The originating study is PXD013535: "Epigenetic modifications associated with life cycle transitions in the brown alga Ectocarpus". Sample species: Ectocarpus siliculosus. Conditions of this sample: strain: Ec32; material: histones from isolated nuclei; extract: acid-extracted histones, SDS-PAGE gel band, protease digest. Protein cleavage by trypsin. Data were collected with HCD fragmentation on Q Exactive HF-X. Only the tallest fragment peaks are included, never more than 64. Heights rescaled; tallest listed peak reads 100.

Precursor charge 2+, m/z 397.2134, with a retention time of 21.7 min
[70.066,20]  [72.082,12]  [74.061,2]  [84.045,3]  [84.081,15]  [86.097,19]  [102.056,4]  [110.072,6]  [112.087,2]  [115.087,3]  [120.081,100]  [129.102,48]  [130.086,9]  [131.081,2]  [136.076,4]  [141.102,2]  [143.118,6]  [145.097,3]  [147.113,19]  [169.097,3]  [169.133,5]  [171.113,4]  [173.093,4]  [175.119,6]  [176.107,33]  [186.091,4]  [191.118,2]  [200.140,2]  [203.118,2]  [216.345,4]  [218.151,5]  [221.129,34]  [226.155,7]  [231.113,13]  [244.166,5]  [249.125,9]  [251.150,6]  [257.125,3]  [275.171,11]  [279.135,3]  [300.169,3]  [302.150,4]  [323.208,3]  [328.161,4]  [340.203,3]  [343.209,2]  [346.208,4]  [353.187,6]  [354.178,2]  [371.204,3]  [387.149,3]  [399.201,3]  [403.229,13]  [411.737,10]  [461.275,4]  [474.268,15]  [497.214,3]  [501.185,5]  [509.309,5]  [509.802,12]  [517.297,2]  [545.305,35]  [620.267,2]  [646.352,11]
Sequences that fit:
#1 FTAAGAGAK: high
PTMs: none; Calculated monoisotopic mass: 792.4130 Da; Error: -1.0 ppm; Backbone bonds with an ion: 8 of 8; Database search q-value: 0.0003; From protein: Nodulation protein E (KAS, D8LRQ2); Location: 184-192; Organism: Ectocarpus siliculosus
Matched peaks:
y(1) 147.11
y(2) 218.15
y(3) 275.17
y(4) 346.21
y(5) 403.23
y(6) 474.27
y(7) 545.31
y(8) 646.35
b(2) 249.13
y(1)-H2O 129.10
y(1)-NH3 130.09
y(2)-H2O 200.14
b(2)-H2O 231.11
b(3)-H2O 302.15
a(2) 221.13
int TA-CO 145.10
int TA 173.09
int AGAG 257.13
Imm-T 74.06
Imm-K-NH3 84.08
Imm-F 120.08